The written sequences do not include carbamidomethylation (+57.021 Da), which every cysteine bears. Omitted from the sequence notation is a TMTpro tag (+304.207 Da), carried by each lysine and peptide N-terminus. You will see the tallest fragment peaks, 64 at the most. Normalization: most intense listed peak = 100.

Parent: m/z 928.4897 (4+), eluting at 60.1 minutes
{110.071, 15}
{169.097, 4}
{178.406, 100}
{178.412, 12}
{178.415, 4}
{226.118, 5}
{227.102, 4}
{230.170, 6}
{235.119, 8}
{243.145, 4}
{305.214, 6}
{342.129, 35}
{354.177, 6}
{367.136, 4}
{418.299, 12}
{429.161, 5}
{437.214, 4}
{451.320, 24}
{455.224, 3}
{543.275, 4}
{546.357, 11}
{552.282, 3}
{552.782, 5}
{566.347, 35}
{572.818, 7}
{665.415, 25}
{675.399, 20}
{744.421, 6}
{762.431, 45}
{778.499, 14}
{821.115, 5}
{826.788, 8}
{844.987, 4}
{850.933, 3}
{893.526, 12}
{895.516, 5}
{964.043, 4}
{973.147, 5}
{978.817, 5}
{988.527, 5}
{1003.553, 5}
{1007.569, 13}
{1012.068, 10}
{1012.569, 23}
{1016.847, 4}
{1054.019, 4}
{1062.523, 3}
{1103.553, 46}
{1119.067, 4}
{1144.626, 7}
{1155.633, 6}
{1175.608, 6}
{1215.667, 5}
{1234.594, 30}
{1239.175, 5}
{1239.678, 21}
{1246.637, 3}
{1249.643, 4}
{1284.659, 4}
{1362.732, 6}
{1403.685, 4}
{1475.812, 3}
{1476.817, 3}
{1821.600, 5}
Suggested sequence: LQESPEDMPAGQTPHTVILFAHNDLVDK 99%
Chemical formula: C152[13C]14H262N38[15N]4O51S; Calculated monoisotopic mass: 3709.9271 Da; Precursor mass error: +0.7 ppm; Share of listed intensity explained: 66%; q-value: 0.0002; Protein match: DNA replication licensing factor MCM4 (MCM4, P33991); Protein positions: 354-381; Species: Homo sapiens; Observed mass: 3709.930 Da; Order not shown by the fragments: P5-E6, P9-T13, P14-I18
Interpreted peaks:
{110.071, 15} imm. H
{169.097, 4} int PA
{178.406, 100} none
{178.412, 12} none
{178.415, 4} none
{226.118, 5} int PAG
{227.102, 4} int PE
{230.170, 6} none
{235.119, 8} int PH
{243.145, 4} none
{305.214, 6} cleaved tag
{342.129, 35} int PED
{354.177, 6} int PAGQ
{367.136, 4} int HND
{418.299, 12} b1
{429.161, 5} int SPED
{437.214, 4} int TPHT
{451.320, 24} y1
{455.224, 3} int PAGQT
{543.275, 4} none
{546.357, 11} b2
{552.282, 3} int PAGQTP
{552.782, 5} none
{566.347, 35} y2
{572.818, 7} y7(2+)
{665.415, 25} y3
{675.399, 20} b3
{744.421, 6} b4-18
{762.431, 45} b4
{778.499, 14} y4
{821.115, 5} none
{826.788, 8} none
{844.987, 4} none
{850.933, 3} none
{893.526, 12} y5
{895.516, 5} none
{964.043, 4} none
{973.147, 5} none
{978.817, 5} none
{988.527, 5} b6
{1003.553, 5} y15-17(2+)
{1007.569, 13} y6
{1012.068, 10} y15(2+)
{1012.569, 23} y15(2+) isotope
{1016.847, 4} none
{1054.019, 4} none
{1062.523, 3} none
{1103.553, 46} b7
{1119.067, 4} none
{1144.626, 7} y7
{1155.633, 6} none
{1175.608, 6} none
{1215.667, 5} y8
{1234.594, 30} b8
{1239.175, 5} y20(2+)
{1239.678, 21} none
{1246.637, 3} none
{1249.643, 4} none
{1284.659, 4} none
{1362.732, 6} y9
{1403.685, 4} none
{1475.812, 3} y10
{1476.817, 3} y10 isotope
{1821.600, 5} none

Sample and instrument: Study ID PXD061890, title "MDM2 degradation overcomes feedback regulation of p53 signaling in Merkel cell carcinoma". The sample was taken from Homo sapiens. Protein digestion was performed with trypsin. These are HCD spectra acquired on Orbitrap Fusion Lumos.